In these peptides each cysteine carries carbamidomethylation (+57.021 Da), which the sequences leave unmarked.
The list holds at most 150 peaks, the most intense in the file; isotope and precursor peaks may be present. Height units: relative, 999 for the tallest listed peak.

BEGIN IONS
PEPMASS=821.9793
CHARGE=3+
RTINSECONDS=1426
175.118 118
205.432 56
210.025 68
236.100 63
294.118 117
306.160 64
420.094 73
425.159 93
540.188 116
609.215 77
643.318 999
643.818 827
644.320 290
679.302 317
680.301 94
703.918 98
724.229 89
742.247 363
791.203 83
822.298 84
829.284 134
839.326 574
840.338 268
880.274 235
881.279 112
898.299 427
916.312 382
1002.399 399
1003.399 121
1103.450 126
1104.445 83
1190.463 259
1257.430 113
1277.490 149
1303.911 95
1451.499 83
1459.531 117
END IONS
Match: [Formyl]-QHMDSDSSPSSSSTYCNQMMR - 90%
Modified residues: formylation on the N-terminus
Calculated monoisotopic mass: 2462.9195 Da
Error: -1.4 ppm
Share of listed intensity explained: 54%
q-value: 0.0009
Measured neutral mass: 2462.916 Da
Residues whose order the peaks leave open: Q1-H2, S5-D6, P9-S11, N17-M19
Labelled peaks: 175.118 y1, 294.118 b2, 306.160 y2, 425.159 b3, 540.188 b4, 609.215 b5-H2O, 679.302 y5, 680.301 y5 isotope, 724.229 b6-H2O, 742.247 b6, 829.284 b7, 839.326 y6, 898.299 b8-H2O, 916.312 b8, 1002.399 y7, 1003.399 y7 isotope, 1103.450 y8, 1104.445 y8 isotope, 1190.463 y9, 1257.430 b12-NH3, 1277.490 y10

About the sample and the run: The sample was obtained from Homo sapiens. Experimental condition: material: urine; time: within 72 hours of birth; extract: MStern Blotting tryptic digest. Proteolytic enzyme: trypsin. Instrument used: Q Exactive. Fragmentation used: HCD.